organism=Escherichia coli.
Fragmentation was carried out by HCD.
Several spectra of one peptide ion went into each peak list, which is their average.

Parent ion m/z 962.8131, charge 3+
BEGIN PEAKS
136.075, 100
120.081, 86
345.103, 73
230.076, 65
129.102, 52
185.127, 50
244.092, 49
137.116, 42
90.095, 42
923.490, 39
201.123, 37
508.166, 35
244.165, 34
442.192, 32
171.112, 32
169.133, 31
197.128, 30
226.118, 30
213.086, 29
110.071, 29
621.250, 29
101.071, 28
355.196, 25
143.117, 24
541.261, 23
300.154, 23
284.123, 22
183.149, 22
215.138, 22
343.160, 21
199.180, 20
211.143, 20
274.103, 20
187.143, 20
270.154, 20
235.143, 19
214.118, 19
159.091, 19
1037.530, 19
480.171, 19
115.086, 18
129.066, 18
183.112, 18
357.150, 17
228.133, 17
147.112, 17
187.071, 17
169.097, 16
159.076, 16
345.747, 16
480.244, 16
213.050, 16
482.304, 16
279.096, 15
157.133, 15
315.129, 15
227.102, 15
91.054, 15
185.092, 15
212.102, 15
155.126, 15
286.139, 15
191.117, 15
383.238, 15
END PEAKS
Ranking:
1. NDDYLILDAVNNQVYVNPTNEVIDK(+8) (fairly confident)
Molecular formula: C120[13C]6H196N30[15N]2O45 | Monoisotopic mass: 2885.4174 Da | Bonds covered: 10 of 24 | Protein match: Phosphoenolpyruvate-protein phosphotransferase (ptsI, P08839) | Protein's organism: Escherichia coli | Stretches of unproven order: N1-D2, I6-V16, P18-E21
Labelled peaks:
* 136.075 = immonium Y
* 345.103 = b3+
* 230.076 = b2+
* 137.116 = y1-H2O+
* 923.490 = y8+
* 508.166 = b4+
* 442.192 = int. PTNE
* 621.250 = b5+
* 101.071 = immonium Q
* 541.261 = int. PTNEV
* 300.154 = int. LDA
* 343.160 = int. NEV
* 270.154 = y2+
* 1037.530 = y9+
* 480.171 = a4+
* 357.150 = int. NNQ
* 213.050 = b2-NH3+
* 482.304 = y4+
* 155.126 = y1+
* 286.139 = int. DAV
* 383.238 = y3+